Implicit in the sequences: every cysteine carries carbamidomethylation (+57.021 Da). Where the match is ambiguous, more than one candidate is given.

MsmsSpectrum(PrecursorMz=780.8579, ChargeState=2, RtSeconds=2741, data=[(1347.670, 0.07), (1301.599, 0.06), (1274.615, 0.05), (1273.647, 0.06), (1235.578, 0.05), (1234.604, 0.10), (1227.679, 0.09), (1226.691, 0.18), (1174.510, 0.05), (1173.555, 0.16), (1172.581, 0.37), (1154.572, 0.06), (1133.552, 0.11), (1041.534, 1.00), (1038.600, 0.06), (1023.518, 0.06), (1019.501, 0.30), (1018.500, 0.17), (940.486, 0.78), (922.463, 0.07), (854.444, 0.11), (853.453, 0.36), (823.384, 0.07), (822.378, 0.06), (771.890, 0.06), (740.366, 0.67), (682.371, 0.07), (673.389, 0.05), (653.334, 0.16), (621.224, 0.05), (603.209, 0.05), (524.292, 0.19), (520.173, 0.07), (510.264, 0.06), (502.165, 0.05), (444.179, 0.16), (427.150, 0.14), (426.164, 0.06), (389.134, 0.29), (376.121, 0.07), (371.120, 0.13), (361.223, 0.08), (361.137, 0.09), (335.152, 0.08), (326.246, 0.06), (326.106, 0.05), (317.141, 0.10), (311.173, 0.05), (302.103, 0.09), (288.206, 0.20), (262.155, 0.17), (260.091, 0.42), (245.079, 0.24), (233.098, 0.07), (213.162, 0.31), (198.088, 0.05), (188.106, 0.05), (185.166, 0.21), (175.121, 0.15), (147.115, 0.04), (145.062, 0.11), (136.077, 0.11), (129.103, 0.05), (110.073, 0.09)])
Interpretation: SGDEMTSLSEYVSR (almost certain)
Modifications: none
Chemical formula: C63H101N17O27S
Calculated mass: 1559.6774 Da
Precursor error: +15.3 ppm
From protein: Heat shock protein HSP 90-beta (HSP90AB1, P08238)
Termini: one end was not made by the enzyme
Order taken from the database: S1-G2
Peak annotations:
immonium Y	136.077
b2	145.062
y1	175.121
int(MT)	233.098
int(DE)	245.079
b3	260.091
y2	262.155
int(GDE)	302.103
a4	361.137
y3	361.223
b4-18	371.120
int(DEM)	376.121
b4	389.134
b5-18	502.165
b5	520.173
y4	524.292
b6-18	603.209
b6	621.224
y5	653.334
y6	740.366
y7	853.453
y8-18	922.463
y8	940.486
y9-18	1023.518
y9	1041.534
y10-18	1154.572
y10	1172.581

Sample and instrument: The biological source of the sample is Homo sapiens. Recorded for this sample: strain: HK-2; material: cells; treatment: sodium oxalate. The peptides come from proteins digested with trypsin. The spectra come from Q Exactive, and fragmentation was by HCD.